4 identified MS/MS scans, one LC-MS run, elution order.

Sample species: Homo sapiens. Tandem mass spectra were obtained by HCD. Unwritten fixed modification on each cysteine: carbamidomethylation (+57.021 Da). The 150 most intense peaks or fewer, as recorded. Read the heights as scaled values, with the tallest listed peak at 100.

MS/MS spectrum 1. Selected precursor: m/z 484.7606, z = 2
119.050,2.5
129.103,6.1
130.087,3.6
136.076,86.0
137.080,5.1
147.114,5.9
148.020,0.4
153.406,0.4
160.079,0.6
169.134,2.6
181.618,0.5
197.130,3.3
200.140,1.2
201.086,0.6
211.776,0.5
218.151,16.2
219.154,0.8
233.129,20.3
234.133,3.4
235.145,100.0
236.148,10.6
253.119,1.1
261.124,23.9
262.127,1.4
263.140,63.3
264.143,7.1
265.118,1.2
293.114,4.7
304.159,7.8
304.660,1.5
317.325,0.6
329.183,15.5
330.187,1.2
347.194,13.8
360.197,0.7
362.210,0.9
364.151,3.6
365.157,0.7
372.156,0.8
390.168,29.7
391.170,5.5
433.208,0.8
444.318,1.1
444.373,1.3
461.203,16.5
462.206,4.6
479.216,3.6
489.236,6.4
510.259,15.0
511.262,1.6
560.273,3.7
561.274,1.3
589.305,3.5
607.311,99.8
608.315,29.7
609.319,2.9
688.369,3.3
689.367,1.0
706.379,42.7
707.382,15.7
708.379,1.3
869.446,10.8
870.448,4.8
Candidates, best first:
- VYVPYEAK - very high, 99%
Monoisotopic mass: 967.5015 Da
Precursor mass error: +5.3 ppm
Share of listed intensity explained: 97%
Bond coverage: 7 of 7
Assignments: a2 = 235.145, y5 = 607.311, imm Y = 136.076, b2 = 263.140, y6 = 706.379, int. PYE = 390.168, y5 iso1 = 608.315, int. PY = 261.124, int. PY-CO = 233.129, int. PYEA = 461.203, y2 = 218.151, y6 iso1 = 707.382, y3-H2O = 329.183, y4 = 510.259, y3 = 347.194, y7 = 869.446, a2 iso1 = 236.148, y5++ = 304.159, b2 iso1 = 264.143, int. VPYE = 489.236, y1-H2O = 129.103, y1 = 147.114, int. PYE iso1 = 391.170, imm Y iso1 = 137.080, y7 iso1 = 870.448, int. YE = 293.114, int. PYEA iso1 = 462.206, int. YEA = 364.151, y1-NH3 = 130.087, y5-H2O = 589.305, int. PY-CO iso1 = 234.133, y6-H2O = 688.369, int. VP = 197.130, y5 iso2 = 609.319, int. VP-CO = 169.134, y4 iso1 = 511.262, y5++ iso1 = 304.660, int. PY iso1 = 262.127, y6 iso2 = 708.379, int. YE-CO = 265.118, y3-H2O iso1 = 330.187, y2-H2O = 200.140, y6-H2O iso1 = 689.367, b3 = 362.210, y2 iso1 = 219.154, int. PYE-H2O = 372.156, int. YEA iso1 = 365.157, int. EA = 201.086

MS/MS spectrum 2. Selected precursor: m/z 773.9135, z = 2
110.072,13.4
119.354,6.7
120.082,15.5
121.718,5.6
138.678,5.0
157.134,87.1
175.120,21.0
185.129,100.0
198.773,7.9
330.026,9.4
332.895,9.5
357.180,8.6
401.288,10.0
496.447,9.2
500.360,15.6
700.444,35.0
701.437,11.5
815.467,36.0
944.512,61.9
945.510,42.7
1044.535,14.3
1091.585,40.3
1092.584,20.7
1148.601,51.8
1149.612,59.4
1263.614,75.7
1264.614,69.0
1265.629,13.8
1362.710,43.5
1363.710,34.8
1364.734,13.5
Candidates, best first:
- AIVDGFEDAEVLLR - very high, 99%
Monoisotopic mass: 1545.8039 Da
Precursor mass error: +5.5 ppm
Share of listed intensity explained: 86%
Bond coverage: 10 of 13
Assignments: b2 = 185.129, a2 = 157.134, y11 = 1263.614, y11 iso1 = 1264.614, y8 = 944.512, y10 iso1 = 1149.612, y10 = 1148.601, y12 = 1362.710, y8 iso1 = 945.510, y9 = 1091.585, y7 = 815.467, y6 = 700.444, y12 iso1 = 1363.710, y1 = 175.120, y9 iso1 = 1092.584, y4 = 500.360, imm F = 120.082, y3 = 401.288

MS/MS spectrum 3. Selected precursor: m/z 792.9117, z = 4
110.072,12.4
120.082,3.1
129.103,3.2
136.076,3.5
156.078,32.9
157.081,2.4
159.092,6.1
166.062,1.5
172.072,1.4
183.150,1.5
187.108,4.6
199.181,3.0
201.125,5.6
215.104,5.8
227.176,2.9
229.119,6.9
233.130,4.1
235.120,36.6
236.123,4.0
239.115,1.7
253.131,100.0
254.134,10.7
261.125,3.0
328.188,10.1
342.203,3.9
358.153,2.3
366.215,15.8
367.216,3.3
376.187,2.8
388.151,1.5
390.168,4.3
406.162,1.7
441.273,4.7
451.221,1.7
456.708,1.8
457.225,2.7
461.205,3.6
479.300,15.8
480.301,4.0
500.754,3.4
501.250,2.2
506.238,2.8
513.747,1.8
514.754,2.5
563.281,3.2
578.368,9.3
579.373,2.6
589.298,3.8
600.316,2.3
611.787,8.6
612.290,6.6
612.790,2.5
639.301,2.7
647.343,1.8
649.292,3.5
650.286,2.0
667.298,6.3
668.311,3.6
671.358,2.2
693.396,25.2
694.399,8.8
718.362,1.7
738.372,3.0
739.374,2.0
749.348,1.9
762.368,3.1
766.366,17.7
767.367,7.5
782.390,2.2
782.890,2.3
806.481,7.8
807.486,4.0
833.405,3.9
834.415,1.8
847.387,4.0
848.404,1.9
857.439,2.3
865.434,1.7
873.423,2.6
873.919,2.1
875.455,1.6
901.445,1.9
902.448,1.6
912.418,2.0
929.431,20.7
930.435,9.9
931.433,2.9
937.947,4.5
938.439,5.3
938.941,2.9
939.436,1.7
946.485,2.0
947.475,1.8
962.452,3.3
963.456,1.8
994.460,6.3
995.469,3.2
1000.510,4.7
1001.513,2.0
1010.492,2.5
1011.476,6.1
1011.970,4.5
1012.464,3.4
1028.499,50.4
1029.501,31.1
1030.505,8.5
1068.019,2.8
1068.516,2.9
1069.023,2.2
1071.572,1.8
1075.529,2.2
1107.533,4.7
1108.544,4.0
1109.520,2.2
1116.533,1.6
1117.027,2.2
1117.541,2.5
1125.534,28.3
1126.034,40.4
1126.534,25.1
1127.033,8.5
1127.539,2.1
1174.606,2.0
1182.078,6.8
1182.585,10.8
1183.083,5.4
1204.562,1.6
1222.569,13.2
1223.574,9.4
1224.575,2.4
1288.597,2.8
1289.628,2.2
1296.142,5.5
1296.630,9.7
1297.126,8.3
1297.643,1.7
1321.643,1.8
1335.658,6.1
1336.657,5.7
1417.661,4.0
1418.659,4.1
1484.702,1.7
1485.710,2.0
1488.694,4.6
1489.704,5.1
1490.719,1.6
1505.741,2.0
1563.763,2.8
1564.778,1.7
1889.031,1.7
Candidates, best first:
- GNWATHVYVPYEAKEEFLDLLDVLLPH - very high, 99%
Monoisotopic mass: 3167.5968 Da
Precursor mass error: +6.6 ppm
Share of listed intensity explained: 69%
Bond coverage: 20 of 26
Assignments: y2 = 253.131, b9 = 1028.499, y2-H2O = 235.120, y1 = 156.078, b9 iso1 = 1029.501, y6 = 693.396, b8 = 929.431, b7 = 766.366, y4 = 479.300, y3 = 366.215, imm H = 110.072, b20++ iso1 = 1182.585, y2 iso1 = 254.134, int. LDV = 328.188, b8 iso1 = 930.435, y5 = 578.368, y6 iso1 = 694.399, b9 iso2 = 1030.505, y7 = 806.481, b7 iso1 = 767.367, int. LD = 229.119, b20++ = 1182.078, b6 = 667.298, b17++ = 1011.476, imm W = 159.092, int. DV = 215.104, int. LD-CO = 201.125, b22++ = 1296.142, b20++ iso2 = 1183.083, b13 iso1 = 1489.704, b10-H2O = 1107.533, a9 = 1000.510, int. LLDV = 441.273, b13 = 1488.694, int. DV-CO = 187.108, b16++ = 937.947, b17++ iso1 = 1011.970, int. PYE = 390.168, b12 iso1 = 1418.659, int. PY-CO = 233.130, y7 iso1 = 807.486, b12 = 1417.661, y2-H2O iso1 = 236.123, y4 iso1 = 480.301, b10-H2O iso1 = 1108.544, int. LDL = 342.203, int. PYEAK = 589.298, int. PYEA = 461.205, imm Y = 136.076, b6-H2O = 649.292, b17++ iso2 = 1012.464, y3 iso1 = 367.216, b10++ = 563.281, imm F = 120.082, int. LL-CO = 199.181, int. PY = 261.125, a7 = 738.372, b8 iso2 = 931.433, b18++ iso1 = 1068.516, int. LL = 227.176, int. FLD = 376.187, b18++ = 1068.019, b9-NH3++ = 506.238, a6 = 639.301, y5 iso1 = 579.373, b15++ = 873.423, b9-H2O = 1010.492, b9++ = 514.754, y1 iso1 = 157.081, b3 = 358.153, b18++ iso2 = 1069.023, int. THVY = 501.250, b19-H2O++ iso1 = 1117.027, b15++ iso1 = 873.919, a9 iso1 = 1001.513, a7 iso1 = 739.374, b8-NH3++ = 456.708, int. EEF = 406.162, int. TH = 239.115, b19-H2O++ = 1116.533, b13 iso2 = 1490.719, int. EEF-H2O = 388.151, b2 = 172.072

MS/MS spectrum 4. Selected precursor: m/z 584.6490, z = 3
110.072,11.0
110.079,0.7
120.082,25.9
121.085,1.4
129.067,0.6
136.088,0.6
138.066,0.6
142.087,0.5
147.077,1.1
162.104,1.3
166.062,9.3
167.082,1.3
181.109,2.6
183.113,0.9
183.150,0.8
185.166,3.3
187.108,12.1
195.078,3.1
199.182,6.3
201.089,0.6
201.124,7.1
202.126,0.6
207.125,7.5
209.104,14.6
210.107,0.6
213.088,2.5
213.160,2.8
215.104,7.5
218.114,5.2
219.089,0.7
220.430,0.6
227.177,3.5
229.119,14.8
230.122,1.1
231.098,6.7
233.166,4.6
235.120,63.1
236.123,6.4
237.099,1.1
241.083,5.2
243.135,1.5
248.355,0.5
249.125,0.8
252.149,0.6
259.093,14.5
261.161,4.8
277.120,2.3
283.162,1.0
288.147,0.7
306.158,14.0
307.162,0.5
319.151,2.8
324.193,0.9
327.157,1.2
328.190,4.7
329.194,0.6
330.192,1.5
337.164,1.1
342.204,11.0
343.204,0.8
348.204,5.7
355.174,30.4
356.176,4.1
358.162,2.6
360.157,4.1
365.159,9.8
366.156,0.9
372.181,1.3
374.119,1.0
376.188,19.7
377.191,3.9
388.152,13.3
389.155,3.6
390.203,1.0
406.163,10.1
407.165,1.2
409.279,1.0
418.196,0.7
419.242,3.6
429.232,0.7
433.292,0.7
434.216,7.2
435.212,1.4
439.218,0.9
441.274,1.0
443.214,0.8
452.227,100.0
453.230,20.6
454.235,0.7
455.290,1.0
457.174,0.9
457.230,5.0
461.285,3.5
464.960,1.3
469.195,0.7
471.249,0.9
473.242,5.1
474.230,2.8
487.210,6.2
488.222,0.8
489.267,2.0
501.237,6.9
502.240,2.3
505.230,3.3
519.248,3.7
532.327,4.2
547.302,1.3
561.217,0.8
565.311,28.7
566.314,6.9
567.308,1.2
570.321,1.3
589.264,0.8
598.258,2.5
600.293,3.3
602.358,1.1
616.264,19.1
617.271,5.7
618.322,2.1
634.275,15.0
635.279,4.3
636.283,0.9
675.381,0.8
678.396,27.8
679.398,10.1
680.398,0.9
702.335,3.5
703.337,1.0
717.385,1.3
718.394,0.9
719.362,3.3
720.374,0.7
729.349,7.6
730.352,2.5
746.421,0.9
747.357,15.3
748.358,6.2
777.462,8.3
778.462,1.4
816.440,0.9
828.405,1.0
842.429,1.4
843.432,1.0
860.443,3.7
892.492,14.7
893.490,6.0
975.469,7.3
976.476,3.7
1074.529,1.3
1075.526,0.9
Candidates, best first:
- EEFLDLLDVLLPHAQ - very high, 99%
Monoisotopic mass: 1750.9142 Da
Precursor mass error: +6.3 ppm
Share of listed intensity explained: 87%
Bond coverage: 13 of 14
Assignments: y4 = 452.227, int. PH = 235.120, y3 = 355.174, y5 = 565.311, y6 = 678.396, imm F = 120.082, y4 iso1 = 453.230, int. FLD = 376.188, b5-H2O = 616.264, b6 = 747.357, b5 = 634.275, int. LD = 229.119, y8 = 892.492, int. HA = 209.104, b2 = 259.093, int. PHA = 306.158, b3-H2O = 388.152, int. DV-CO = 187.108, int. LDL = 342.204, imm H = 110.072, y6 iso1 = 679.398, b3 = 406.163, y7 = 777.462, b6-H2O = 729.349, int. PH-CO = 207.125, int. DV = 215.104, b8 = 975.469, y4-H2O = 434.216, int. LD-CO = 201.124, b4-H2O = 501.237, y5 iso1 = 566.314, a2 = 231.098, int. PH iso1 = 236.123, int. LL-CO = 199.182, b6 iso1 = 748.358, y8 iso1 = 893.490, b5-H2O iso1 = 617.271, int. LPH = 348.204, y2 = 218.114, b2-H2O = 241.083, int. DLLD = 457.230, int. FL = 261.161, int. LDV = 328.190, int. FL-CO = 233.166, b5 iso1 = 635.279, y3 iso1 = 356.176, int. FLD iso1 = 377.191, b7 = 860.443, b8 iso1 = 976.476, b4 = 519.248, b3-H2O iso1 = 389.155, int. LPHA = 419.242, int. LLPH = 461.285, int. LL = 227.177, a6 = 719.362, int. EFLD = 505.230, int. VL-CO = 185.166, int. VL = 213.160, int. HA-CO = 181.109, b6-H2O iso1 = 730.352, int. EF = 277.120, b4-H2O iso1 = 502.240, y7 iso1 = 778.462, imm F iso1 = 121.085, b7-H2O = 842.429, b3 iso1 = 407.165, y1 = 147.077, int. LD iso1 = 230.122, y3-H2O = 337.164, y5++ = 283.162, int. EFL = 390.203, int. LLDV = 441.274, b7-H2O iso1 = 843.432, int. LDLL = 455.290, b5 iso2 = 636.283, y6 iso2 = 680.398, int. EF-CO = 249.125, int. LDL iso1 = 343.204, y4 iso2 = 454.235, int. LDV iso1 = 329.194, int. HA iso1 = 210.107, y1-H2O = 129.067, int. LD-CO iso1 = 202.126, y2-NH3 = 201.089, int. PHA iso1 = 307.162